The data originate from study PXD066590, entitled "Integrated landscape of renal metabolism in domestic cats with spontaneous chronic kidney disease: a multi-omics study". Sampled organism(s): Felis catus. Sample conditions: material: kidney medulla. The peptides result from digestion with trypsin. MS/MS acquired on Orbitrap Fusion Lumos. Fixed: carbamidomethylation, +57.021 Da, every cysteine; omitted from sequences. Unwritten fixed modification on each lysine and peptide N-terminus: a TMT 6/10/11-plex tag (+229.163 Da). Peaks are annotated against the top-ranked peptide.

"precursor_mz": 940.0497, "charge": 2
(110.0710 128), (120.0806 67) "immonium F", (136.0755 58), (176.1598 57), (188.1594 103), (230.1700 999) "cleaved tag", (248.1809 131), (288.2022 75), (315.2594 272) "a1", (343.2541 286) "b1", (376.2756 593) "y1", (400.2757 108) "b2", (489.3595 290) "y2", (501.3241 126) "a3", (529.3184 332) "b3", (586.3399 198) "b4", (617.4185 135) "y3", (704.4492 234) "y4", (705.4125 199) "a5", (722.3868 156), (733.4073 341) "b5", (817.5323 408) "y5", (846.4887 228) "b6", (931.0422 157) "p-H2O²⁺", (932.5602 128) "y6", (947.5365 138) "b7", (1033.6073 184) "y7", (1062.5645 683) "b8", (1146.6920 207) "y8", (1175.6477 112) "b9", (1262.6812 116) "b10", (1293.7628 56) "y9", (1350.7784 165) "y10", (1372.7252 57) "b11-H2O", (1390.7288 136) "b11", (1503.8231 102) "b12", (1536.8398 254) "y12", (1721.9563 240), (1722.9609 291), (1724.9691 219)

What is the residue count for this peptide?
It contains 13 residues.

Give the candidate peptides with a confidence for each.
IGEGFLTDLSQLK
Est. probability: 99%
Not ruled out: none in contention

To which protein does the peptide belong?
Alpha-1,4 glucan phosphorylase (PYGL, A0ABI7VWS2), residues 538 to 550.